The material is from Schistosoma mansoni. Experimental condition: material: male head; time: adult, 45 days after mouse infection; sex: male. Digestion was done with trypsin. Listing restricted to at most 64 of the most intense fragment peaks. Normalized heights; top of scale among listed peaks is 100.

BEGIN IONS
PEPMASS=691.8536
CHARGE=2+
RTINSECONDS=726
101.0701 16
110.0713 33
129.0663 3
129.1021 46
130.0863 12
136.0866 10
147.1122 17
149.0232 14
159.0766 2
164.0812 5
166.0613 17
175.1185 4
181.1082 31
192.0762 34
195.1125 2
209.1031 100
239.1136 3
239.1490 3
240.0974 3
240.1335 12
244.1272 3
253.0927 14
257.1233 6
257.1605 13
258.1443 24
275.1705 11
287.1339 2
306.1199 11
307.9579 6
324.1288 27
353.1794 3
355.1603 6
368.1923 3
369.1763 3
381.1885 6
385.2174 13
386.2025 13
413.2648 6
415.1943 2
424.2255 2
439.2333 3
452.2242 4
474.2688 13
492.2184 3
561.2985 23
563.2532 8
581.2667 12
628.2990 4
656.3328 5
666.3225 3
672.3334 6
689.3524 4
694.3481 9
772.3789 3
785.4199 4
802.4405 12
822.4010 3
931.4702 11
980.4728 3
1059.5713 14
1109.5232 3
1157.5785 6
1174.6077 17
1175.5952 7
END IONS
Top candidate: AHDKELQSAQQK, secure
Modified residues: none
Share of listed intensity explained: 78%
Backbone bonds with an ion: 11 of 11
Taxon: Schistosoma mansoni
Measured neutral mass: 1381.693 Da
Order taken from the database: none
Fragment matches: 209.1031 -> b2 | 129.1021 -> y1-18 | 110.0713 -> imm(H) | 181.1082 -> a2 | 324.1288 -> b3 | 258.1443 -> y2-17 | 561.2985 -> y5 | 1174.6077 -> y10 | 147.1122 -> y1 | 101.0701 -> imm(Q) | 253.0927 -> internal HD | 1059.5713 -> y9 | 257.1605 -> y2-18 | 386.2025 -> y3-17 | 385.2174 -> y3-18 | 474.2688 -> y4 | 581.2667 -> b5 | 130.0863 -> y1-17 | 802.4405 -> y7 | 306.1199 -> b3-18 | 275.1705 -> y2 | 931.4702 -> y8 | 694.3481 -> b6 | 563.2532 -> b5-18 | 257.1233 -> internal QQ | 1157.5785 -> y10-17 | 381.1885 -> internal HDK | 672.3334 -> y6-17 | 656.3328 -> y11(2+) | 452.2242 -> b4 | 689.3524 -> y6 | 785.4199 -> y7-17 | 822.4010 -> b7 | 980.4728 -> b9 | 244.1272 -> internal DK | 424.2255 -> a4 | 287.1339 -> internal QSA | 159.0766 -> internal SA | 415.1943 -> internal QSAQ